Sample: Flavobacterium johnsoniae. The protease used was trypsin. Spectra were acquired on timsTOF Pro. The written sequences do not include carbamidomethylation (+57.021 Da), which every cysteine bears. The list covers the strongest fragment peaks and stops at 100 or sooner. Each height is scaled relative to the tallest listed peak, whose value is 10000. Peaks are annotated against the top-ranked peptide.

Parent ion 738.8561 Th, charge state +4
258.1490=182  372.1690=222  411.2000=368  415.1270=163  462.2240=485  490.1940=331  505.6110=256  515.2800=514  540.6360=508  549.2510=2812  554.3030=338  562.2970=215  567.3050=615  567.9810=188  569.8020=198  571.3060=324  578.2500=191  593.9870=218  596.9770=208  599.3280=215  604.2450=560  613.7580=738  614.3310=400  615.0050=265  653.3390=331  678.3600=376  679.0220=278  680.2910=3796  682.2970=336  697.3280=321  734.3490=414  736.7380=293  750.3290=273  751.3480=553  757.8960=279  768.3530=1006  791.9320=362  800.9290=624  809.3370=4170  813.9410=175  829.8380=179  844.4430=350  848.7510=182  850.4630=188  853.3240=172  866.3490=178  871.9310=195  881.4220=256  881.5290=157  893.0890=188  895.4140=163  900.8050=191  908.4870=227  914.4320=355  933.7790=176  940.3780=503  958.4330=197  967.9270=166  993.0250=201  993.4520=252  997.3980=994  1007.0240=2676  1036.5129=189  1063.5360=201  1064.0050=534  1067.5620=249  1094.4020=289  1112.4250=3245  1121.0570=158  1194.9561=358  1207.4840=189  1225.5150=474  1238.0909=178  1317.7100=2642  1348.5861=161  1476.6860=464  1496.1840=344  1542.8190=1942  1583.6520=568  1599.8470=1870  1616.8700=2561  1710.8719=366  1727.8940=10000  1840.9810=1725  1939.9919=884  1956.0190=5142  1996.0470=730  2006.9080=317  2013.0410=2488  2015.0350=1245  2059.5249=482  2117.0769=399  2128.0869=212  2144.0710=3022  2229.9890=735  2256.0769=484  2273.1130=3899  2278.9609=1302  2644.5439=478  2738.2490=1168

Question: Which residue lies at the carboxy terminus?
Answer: K, lysine.

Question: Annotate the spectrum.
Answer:
258.15: y2-H2O
411.20: int PQGQ
462.22: y4
490.19: y9-H2O++
549.25: y5
604.25: y11-H2O++
614.33: b16+++
680.29: y6
734.35: p-H2O++++
809.34: y7
893.09: b24+++
940.38: y8
997.40: y9
1007.02: b18++
1063.54: b19-H2O++
1094.40: y10-H2O
1112.43: y10
1207.48: y11-H2O
1225.52: y11
1317.71: b11
1542.82: b13
1599.85: b14
1710.87: b15-NH3
1727.89: b15
1840.98: b16
1956.02: b17
2013.04: b18
2144.07: b19
2256.08: b20-NH3
2273.11: b20
2738.25: y24

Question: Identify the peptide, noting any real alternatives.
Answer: TIDAHHYLRPIPQGQLDGMEMSADEK
Match probability: 0.99

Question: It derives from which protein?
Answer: Starch-binding associating with outer membrane (SAMN05444388_11738, A0A1M5VFK1), residues 613 to 638.

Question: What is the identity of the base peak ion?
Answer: Ion b15 is the peak at m/z 1727.8940: the first 15 residues (TIDAHHYLRPIPQGQ), charge 1+.

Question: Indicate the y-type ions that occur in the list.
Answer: y4, y5, y6, y7, y8, y9, y10, y11 and y24.

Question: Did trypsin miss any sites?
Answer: Zero missed sites.